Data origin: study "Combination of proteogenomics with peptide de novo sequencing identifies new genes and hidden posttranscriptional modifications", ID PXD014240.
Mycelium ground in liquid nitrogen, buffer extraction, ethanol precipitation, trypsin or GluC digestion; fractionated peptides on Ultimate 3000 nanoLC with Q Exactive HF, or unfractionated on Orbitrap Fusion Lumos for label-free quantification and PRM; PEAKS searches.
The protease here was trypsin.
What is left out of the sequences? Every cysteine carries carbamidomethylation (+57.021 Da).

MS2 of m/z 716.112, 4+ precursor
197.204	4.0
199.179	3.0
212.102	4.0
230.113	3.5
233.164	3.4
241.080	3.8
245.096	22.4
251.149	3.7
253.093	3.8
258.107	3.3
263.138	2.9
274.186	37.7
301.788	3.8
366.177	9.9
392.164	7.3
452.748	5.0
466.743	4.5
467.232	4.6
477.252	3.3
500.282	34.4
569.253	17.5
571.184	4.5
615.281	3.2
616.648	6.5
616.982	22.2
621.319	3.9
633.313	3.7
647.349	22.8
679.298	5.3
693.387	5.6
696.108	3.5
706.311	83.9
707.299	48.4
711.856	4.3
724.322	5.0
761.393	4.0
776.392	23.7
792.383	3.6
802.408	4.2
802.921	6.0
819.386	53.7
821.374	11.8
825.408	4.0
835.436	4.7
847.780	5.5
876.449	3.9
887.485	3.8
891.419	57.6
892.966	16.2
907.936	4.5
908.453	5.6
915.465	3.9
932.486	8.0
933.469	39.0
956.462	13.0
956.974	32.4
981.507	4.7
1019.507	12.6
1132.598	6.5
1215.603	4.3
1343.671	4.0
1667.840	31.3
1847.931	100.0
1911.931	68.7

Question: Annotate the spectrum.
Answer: 230.113 is a2, 241.080 is b2-17, 245.096 is int. PM(ox), 251.149 is int. HL, 253.093 is int. DH, 258.107 is b2, 274.186 is y2, 366.177 is int. IDH, 392.164 is int. PM(ox)F, 466.743 is b8-18^2+, 467.232 is b8-17^2+, 500.282 is y4, 569.253 is b5-18, 647.349 is y5, 706.311 is b6-18, 707.299 is b6-17, 711.856 is p-17^4+, 724.322 is b6, 776.392 is y6, 819.386 is b7-18, 825.408 is y13-18^2+, 891.419 is y7, 907.936 is y14^2+, 932.486 is b8-18, 933.469 is b8-17, 956.462 is y15^2+, 1019.507 is y8, 1132.598 is y9, 1667.840 is y13, 1847.931 is y15-64, 1911.931 is y15

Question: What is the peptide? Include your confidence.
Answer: QETIDHLLPM(ox)FLQM(ox)LKDEFPEVR
ID confidence: very high
Lower-ranked matches: nothing close

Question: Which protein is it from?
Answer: Protein phosphatase PP2A regulatory subunit A (SMACR_01919, A0A8S8ZHQ9), residues 358 to 380.